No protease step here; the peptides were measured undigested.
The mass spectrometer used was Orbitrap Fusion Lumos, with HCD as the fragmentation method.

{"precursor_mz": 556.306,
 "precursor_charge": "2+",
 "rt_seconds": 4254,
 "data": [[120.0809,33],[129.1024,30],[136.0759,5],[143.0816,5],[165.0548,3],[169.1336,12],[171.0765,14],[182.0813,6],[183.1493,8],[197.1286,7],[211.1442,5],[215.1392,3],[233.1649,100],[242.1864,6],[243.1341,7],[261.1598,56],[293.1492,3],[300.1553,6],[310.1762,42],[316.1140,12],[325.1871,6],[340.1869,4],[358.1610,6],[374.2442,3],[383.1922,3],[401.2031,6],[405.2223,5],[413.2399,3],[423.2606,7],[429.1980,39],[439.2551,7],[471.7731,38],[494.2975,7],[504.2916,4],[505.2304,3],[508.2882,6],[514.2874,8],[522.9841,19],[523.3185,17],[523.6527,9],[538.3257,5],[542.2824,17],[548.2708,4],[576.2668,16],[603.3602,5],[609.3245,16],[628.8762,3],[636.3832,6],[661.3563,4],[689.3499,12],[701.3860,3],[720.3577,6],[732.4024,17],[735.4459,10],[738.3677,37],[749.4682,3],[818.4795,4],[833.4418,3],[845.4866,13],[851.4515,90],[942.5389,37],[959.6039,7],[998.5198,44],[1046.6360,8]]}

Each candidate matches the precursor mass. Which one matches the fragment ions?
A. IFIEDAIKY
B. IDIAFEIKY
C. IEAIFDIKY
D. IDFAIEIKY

(A)

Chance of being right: 99%
Matched peaks:
- 182.0813: y1 +Y
- 310.1762: y2 +K
- 423.2606: y3 +I
- 494.2975: y4 +A
- 609.3245: y5 +D
- 738.3677: y6 +E
- 851.4515: y7 +I
- 998.5198: y8 +F
- 261.1598: b2 +IF
- 374.2442: b3 +I
- 689.3499: b6 +EDA
- 293.1492: y2-NH3
- 720.3577: y6-H2O
- 833.4418: y7-H2O
- 233.1649: a2
- 661.3563: a6
- 215.1392: int IE-CO
- 242.1864: int IK
- 243.1341: int IE
- 300.1553: int DAI
- 316.1140: int EDA
- 358.1610: int IED
- 429.1980: int IEDA
- 505.2304: int FIED
- 120.0809: imm F
- 136.0759: imm Y